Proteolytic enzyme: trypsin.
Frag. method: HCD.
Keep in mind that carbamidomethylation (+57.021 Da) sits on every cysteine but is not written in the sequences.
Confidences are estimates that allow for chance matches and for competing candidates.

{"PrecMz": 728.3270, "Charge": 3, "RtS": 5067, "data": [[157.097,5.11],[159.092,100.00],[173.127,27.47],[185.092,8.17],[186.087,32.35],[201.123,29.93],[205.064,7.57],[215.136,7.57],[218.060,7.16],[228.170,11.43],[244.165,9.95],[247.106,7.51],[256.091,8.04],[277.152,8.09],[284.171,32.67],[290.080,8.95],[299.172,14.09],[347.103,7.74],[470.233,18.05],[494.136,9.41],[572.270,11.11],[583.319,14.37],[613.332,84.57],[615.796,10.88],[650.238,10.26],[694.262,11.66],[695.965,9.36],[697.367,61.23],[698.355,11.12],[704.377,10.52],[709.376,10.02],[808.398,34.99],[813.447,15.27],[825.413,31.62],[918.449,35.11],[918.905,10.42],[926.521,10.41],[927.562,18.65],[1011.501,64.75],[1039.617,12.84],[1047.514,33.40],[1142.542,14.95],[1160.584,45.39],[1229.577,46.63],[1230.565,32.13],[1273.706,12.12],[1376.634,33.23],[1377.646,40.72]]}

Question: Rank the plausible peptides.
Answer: VTM[+15.9949]GCEIFSMWQNLGEHK
Assignment confidence: high, 99%

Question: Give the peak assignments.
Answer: 284.171 [y2], 470.233 [y4], 583.319 [y5], 697.367 [y6], 825.413 [y7], 1011.501 [y8], 1142.542 [y9], 1229.577 [y10], 1376.634 [y11], 201.123 [b2], 694.262 [b6], 808.398 [y7-NH3], 173.127 [a2], 205.064 [M[+15.9949]G internal], 218.060 [GC internal], 290.080 [CE internal], 347.103 [GCE internal], 494.136 [M[+15.9949]GCE internal], 159.092 [imm. W], 1377.646 [y11 iso1]

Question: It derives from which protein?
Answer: Dedicator of cytokinesis protein 4 (DOCK4, Q8N1I0), residues 1042 to 1059.

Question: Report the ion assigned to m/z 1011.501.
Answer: The ion observed at m/z 1011.501 is y8. It represents the last 8 residues (WQNLGEHK), charge 1+.

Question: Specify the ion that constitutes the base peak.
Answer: mz=159.092; ion=imm. W; description=the immonium ion of tryptophan

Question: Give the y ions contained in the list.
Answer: y2, y4, y5, y6, y7, y8, y9, y10 and y11.